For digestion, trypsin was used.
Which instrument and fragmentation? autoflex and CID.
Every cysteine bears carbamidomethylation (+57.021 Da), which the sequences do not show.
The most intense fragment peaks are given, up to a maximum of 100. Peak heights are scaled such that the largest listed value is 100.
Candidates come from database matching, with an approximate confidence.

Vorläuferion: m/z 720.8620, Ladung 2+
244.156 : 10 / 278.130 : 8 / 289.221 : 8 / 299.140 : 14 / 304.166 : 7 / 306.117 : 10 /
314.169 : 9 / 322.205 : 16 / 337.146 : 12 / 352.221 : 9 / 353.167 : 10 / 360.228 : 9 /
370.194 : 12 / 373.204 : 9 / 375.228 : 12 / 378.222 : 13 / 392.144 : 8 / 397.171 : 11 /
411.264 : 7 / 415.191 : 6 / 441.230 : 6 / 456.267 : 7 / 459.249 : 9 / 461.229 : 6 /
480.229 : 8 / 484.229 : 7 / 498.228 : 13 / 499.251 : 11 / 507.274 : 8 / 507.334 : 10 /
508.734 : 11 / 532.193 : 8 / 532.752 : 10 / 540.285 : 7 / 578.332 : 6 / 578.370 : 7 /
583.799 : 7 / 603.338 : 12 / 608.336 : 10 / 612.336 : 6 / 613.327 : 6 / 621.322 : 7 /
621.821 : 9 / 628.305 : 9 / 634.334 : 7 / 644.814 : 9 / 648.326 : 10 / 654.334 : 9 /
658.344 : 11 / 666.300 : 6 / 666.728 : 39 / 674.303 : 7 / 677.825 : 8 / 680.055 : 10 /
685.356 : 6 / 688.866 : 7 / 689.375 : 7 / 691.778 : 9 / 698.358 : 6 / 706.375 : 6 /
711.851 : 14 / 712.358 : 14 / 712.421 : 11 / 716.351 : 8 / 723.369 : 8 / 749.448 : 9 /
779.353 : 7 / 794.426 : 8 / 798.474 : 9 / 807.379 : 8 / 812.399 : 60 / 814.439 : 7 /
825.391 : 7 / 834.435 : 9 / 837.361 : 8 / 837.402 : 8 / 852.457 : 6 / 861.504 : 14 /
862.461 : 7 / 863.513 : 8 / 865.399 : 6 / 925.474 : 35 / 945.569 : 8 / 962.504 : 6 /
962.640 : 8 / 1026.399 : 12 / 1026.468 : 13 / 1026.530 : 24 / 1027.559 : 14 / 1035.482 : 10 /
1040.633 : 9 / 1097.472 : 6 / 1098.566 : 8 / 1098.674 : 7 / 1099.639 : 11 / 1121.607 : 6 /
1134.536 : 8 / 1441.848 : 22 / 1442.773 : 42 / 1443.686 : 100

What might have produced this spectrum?
AGAGSATLSM[Oxidation]AFAAAK, 99%

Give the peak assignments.
360.228 → y4
415.191 → b6
498.228 → b7-H2O
540.285 → y11-H2O 2+
578.332 → y6
583.799 → y12-H2O 2+
621.322 → y13 2+
621.821 → y13 2+ isotope
648.326 → y14-NH3 2+
685.356 → y15 2+
688.866 → prec-CH4SO 2+
698.358 → b9-H2O
711.851 → prec-H2O 2+
712.358 → prec-NH3 2+
716.351 → b9
812.399 → y8
925.474 → y9
1026.530 → y10
1134.536 → b13-H2O